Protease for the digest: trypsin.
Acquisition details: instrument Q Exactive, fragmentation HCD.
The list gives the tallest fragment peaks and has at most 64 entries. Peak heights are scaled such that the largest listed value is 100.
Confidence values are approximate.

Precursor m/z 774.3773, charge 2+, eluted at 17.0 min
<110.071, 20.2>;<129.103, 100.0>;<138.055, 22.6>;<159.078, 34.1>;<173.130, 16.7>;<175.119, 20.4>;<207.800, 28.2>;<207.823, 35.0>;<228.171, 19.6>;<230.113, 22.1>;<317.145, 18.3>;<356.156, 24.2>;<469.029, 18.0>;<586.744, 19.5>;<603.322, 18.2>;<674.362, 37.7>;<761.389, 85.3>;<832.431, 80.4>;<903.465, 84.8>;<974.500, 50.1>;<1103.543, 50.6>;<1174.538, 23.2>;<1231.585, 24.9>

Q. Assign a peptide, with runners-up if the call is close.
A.
#1 SAASGAEAAASASAAAQR - confident, 99%

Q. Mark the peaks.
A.
y1 175.119
y6 603.322
y7 674.362
y8 761.389
y9 832.431
y10 903.465
y11 974.500
y12 1103.543
y14 1231.585
b2 159.078
b3 230.113
b4 317.145
b15 1174.538
b5-H2O 356.156

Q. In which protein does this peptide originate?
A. diacylglycerol cholinephosphotransferase (BJF96_g9813, A0AA45AH57), residues 635 to 652; the same sequence is also encoded elsewhere (other genes: 1).

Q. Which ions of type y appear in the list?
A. y1, y6, y7, y8, y9, y10, y11, y12 and y14.

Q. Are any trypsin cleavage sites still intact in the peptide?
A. No.